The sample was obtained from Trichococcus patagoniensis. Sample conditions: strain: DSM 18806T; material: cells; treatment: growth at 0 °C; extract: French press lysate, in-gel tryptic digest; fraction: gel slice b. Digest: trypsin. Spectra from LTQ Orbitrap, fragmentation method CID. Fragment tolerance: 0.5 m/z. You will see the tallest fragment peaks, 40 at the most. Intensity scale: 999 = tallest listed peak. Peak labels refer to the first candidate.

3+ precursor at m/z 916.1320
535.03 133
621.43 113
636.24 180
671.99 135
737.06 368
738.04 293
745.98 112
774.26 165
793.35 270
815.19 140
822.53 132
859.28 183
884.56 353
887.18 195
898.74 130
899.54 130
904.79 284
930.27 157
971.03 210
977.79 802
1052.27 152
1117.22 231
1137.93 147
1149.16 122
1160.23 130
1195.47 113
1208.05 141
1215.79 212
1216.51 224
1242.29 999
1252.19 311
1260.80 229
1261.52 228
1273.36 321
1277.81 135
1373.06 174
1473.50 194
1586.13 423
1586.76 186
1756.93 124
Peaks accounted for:
m/z 774.26: y7
m/z 887.18: y8 +L
m/z 1160.23: y11 +GDT
m/z 1273.36: y12 +I
m/z 1208.05: y23++
m/z 745.98: b7
m/z 859.28: b8 +I
m/z 1261.52: b12
m/z 1473.50: b14 +LV
m/z 737.06: b14++
m/z 1586.76: b15 +I
m/z 822.53: b16++ +G
m/z 930.27: b18++ +DT
m/z 1052.27: b20++ +LM
m/z 1216.51: b23++ +NDV
m/z 1252.19: b24++ +A
m/z 977.79: b19-H2O++
Leading candidate: M[+15.9949]IAGLEDISEGELVIGDTLMNDVAPK
Est. probability: 90%
Modifications: oxidation on M1
Molecular formula: C117H196N28O43S2
Error: +10.5 ppm
Intensity explained: 43%
From protein: Carbohydrate ABC transporter ATP-binding protein (CUT1 family) (C8U37_11175, A0A2T5IJI8)
Protein positions: 50-75
Protein's organism: Trichococcus patagoniensis